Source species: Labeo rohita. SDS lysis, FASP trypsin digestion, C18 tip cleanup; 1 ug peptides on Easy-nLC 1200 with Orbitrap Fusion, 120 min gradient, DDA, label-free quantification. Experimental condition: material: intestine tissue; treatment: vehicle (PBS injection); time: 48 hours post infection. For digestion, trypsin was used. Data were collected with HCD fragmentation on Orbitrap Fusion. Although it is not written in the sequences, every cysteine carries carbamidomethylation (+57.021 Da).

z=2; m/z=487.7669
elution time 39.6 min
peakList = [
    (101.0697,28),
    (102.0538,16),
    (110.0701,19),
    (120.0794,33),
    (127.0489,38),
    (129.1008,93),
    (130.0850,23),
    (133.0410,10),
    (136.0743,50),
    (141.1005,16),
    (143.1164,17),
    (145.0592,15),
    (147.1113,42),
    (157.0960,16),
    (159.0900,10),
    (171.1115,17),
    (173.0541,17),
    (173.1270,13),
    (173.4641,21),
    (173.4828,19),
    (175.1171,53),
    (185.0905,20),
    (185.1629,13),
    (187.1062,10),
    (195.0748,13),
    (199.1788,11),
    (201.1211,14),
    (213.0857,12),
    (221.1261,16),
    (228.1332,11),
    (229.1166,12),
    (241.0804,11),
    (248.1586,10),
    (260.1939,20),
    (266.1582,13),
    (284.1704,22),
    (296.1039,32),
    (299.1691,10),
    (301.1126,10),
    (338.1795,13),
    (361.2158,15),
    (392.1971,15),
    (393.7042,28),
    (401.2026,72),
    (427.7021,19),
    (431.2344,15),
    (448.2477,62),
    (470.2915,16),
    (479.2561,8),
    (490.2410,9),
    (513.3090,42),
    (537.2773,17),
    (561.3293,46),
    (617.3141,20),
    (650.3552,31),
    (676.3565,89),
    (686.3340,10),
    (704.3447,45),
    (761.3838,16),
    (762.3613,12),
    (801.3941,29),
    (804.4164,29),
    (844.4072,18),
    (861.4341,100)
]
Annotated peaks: {"175.1171": "y1 +R", "361.2158": "y3 +SV", "448.2477": "y4 +S", "561.3293": "y5 +L", "676.3565": "y6 +D", "804.4164": "y7 +Q", "861.4341": "y8 +G", "171.1115": "b2 +LG", "299.1691": "b3 +Q", "393.7042": "y7-H2O++", "844.4072": "y8-NH3", "143.1164": "a2", "301.1126": "internal GQD", "101.0697": "imm Q"}
Proposed sequence: LGQDLSSVR
Reliability: very strong
Chemical formula: C40H71N13O15 | Theoretical neutral mass: 973.5193 Da | Mass error: -0.0 ppm | Intensity explained: 33% | Bond coverage: 7 of 8 | Neutral mass: 973.519 Da | Order not shown by the fragments: S7-V8